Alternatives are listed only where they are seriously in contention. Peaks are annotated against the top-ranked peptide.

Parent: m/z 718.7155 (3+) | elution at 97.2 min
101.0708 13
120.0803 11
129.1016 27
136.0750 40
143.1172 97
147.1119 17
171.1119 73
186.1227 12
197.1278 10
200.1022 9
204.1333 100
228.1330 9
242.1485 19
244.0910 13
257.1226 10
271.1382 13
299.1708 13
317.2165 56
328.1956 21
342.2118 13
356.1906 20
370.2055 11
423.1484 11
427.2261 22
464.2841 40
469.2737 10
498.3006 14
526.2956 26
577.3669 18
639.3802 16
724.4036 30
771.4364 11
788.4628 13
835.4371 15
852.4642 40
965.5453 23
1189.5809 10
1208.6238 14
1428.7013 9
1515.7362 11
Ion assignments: 147.1119 is y1; 204.1333 is y2; 317.2165 is y3; 464.2841 is y4; 577.3669 is y5; 724.4036 is y6; 852.4642 is y7; 965.5453 is y8; 1208.6238 is y10; 1428.7013 is y12; 1515.7362 is y13; 171.1119 is b2; 242.1485 is b3; 299.1708 is b4; 370.2055 is b5; 427.2261 is b6; 526.2956 is b7; 639.3802 is b8; 1189.5809 is b13; 129.1016 is y1-H2O; 186.1227 is y2-H2O; 788.4628 is y7-CH4SO; 835.4371 is y7-NH3; 143.1172 is a2; 342.2118 is a5; 498.3006 is a7; 200.1022 is internal AGA; 228.1330 is internal VAG; 244.0910 is internal DQ; 257.1226 is internal AGAG; 423.1484 is internal SGYD; 101.0708 is immonium Q; 120.0803 is immonium F; 136.0750 is immonium Y
Peptide: AVAGAGVLSGYDQLQM(ox)LFLGK (99%)
Mods: oxidation on M16 | Chemical formula: C97H156N24O29S | Theoretical neutral mass: 2153.1191 Da | Bonds covered: 17 of 20 | Precursor neutral mass: 2153.125 Da | Order not shown by the fragments: A1-V2, G10-Y11, D12-Q13

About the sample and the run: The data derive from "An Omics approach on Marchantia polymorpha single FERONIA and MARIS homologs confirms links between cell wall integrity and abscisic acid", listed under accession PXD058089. The sample comes from Marchantia polymorpha. The sample: run type: fraction series; material: thallus with rhizoids; pooled conditions: Tak-1, Tak-2, Mpfer-1, Mpmri-1; extract: strong cation exchange fractionation; fraction: SCX fraction 7. Digestion of the proteins employed trypsin. Instrument and fragmentation method: Q Exactive Plus, HCD.